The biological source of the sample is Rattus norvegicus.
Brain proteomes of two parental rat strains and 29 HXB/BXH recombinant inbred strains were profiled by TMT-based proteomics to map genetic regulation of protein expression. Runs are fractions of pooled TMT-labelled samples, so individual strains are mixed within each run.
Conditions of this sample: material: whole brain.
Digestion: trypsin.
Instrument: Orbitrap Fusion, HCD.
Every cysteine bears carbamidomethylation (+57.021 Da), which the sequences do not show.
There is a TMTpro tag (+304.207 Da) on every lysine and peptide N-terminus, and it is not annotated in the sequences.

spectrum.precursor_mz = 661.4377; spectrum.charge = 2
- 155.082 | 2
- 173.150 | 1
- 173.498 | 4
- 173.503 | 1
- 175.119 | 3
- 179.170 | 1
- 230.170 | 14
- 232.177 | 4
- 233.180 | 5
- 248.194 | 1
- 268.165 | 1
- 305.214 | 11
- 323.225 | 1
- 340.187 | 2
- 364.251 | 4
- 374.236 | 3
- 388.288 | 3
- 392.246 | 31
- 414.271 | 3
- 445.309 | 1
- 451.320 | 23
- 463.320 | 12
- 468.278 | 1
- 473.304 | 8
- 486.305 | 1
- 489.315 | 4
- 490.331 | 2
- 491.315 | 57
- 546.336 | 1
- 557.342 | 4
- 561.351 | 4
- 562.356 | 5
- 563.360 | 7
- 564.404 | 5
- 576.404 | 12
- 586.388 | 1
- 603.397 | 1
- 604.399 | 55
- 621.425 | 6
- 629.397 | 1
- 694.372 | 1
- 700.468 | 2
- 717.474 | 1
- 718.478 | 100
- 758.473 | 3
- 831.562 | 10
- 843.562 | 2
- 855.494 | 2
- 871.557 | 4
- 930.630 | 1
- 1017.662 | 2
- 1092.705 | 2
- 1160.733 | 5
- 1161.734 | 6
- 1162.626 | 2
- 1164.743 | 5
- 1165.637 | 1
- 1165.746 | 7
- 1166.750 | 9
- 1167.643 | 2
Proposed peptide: SVIPGLK
Chance of being right: 0.60
Not ruled out: SVLPGLK (prob. 0.35)
I/L variants: identical fragment masses.
Labelled peaks under the best match:
mz,ion
718.48,y4
491.32,b2
604.40,b3
392.25,b1
451.32,y1
463.32,a2
576.40,a3
305.21,tag ion
831.56,y5
473.30,b2-H2O
621.43,y3
564.40,y2
871.56,b6
364.25,a1
758.47,b5
843.56,a6
700.47,y4-H2O
155.08,PG internal
930.63,y6
586.39,b3-H2O
268.17,IPG internal